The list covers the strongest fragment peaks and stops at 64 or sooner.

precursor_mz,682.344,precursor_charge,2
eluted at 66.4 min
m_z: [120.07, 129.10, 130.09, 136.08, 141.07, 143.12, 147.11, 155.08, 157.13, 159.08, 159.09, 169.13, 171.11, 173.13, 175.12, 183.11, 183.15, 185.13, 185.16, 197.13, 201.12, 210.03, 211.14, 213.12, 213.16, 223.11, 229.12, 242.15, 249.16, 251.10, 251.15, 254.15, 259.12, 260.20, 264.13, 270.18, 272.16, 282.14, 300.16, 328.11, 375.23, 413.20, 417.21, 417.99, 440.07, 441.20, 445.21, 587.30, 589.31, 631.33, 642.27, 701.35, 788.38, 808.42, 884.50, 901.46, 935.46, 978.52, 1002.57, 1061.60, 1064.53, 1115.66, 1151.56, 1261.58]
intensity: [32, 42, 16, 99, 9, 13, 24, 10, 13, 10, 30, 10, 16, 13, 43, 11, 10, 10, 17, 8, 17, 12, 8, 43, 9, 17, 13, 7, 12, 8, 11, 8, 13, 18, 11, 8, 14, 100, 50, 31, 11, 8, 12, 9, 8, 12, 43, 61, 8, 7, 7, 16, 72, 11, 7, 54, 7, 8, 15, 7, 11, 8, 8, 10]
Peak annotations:
y1 +K 147.11
y2 +I 260.20
y3 +D 375.23
y5 +PD 587.30
y6 +N 701.35
y7 +S 788.38
y8 +I 901.46
y9 +Y 1064.53
y10 +S 1151.56
b2 +[Formyl]-IA 213.12
b3 +S 300.16
y1-H2O 129.10
y1-NH3 130.09
b3-H2O 282.14
b4-H2O 445.21
a2 185.13
a3 272.16
int(AS-H2O) 141.07
int(AS) 159.08
int(IS-CO) 173.13
int(IS-H2O) 183.11
int(IS) 201.12
int(SY-CO) 223.11
int(DI) 229.12
int(SY) 251.10
int(PDD) 328.11
int(PDDI) 441.20
imm Y 136.08
Best candidate: [Formyl]-IASYISNPDDIK
How sure: 90%
Other possibilities: none in contention
Elemental formula: C60H94N14O22 | Calculated monoisotopic mass: 1362.6667 Da | Matched intensity: 66% | Bonds covered: 9 of 11 | Protein's organism: Candidatus Methylomirabilis | Precursor neutral mass: 1362.673 Da

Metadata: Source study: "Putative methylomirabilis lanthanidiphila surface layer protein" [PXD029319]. The sample analysed here came from Candidatus Methylomirabilis lanthanidiphila. Sample details: material: enriched S-layer patches from bioreactor enrichment culture; medium: nitrite mineral medium with methane; extract: S-layer enrichment (SDS boiling, ultracentrifugation). Digestion of the proteins employed trypsin. Spectra from Q Exactive.